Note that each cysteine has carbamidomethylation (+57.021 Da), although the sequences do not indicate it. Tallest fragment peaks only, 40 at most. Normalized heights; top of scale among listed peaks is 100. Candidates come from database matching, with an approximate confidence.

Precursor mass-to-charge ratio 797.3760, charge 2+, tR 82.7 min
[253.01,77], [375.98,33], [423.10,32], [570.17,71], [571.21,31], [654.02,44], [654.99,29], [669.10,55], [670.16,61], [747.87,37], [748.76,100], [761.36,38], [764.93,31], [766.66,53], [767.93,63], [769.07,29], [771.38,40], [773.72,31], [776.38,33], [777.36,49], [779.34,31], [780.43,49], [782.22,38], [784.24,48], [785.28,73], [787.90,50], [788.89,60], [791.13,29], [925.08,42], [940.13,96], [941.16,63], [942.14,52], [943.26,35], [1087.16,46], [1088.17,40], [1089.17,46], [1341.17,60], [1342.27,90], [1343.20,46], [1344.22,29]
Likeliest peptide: FLDMFGDVVM[Oxidation]GIPH
Assignment confidence: very high
Mods: oxidation on M10; Monoisotopic mass: 1592.7367 Da; Precursor mass error: +0.5 ppm; Share of listed intensity explained: 46%; Bond coverage: 8 of 13; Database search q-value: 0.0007; Cleavage: one end was not made by the enzyme; Stretches of unproven order: F1-D3, G6-D7, G11-I12, P13-H14
Matched peaks:
[253.01,77] = y2, [375.98,33] = b3, [423.10,32] = y4, [570.17,71] = y5, [571.21,31] = y5 isotope, [654.02,44] = b5, [654.99,29] = n/a, [669.10,55] = y6, [670.16,61] = n/a, [747.87,37] = n/a, [748.76,100] = n/a, [761.36,38] = n/a, [764.93,31] = n/a, [766.66,53] = n/a, [767.93,63] = y7, [769.07,29] = y7 isotope, [771.38,40] = n/a, [773.72,31] = n/a, [776.38,33] = n/a, [777.36,49] = n/a, [779.34,31] = n/a, [780.43,49] = n/a, [782.22,38] = n/a, [784.24,48] = n/a, [785.28,73] = n/a, [787.90,50] = parent-H2O^2+, [788.89,60] = parent-NH3^2+, [791.13,29] = n/a, [925.08,42] = b8, [940.13,96] = y9, [941.16,63] = y9 isotope, [942.14,52] = n/a, [943.26,35] = n/a, [1087.16,46] = y10, [1088.17,40] = y10 isotope, [1089.17,46] = n/a, [1341.17,60] = b12, [1342.27,90] = n/a, [1343.20,46] = n/a, [1344.22,29] = n/a

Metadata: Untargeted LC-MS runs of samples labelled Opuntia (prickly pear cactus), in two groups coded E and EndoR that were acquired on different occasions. Peptides were generated by digestion with trypsin. Precursors were fragmented using CID. Fragment m/z values are accurate only to about 0.5.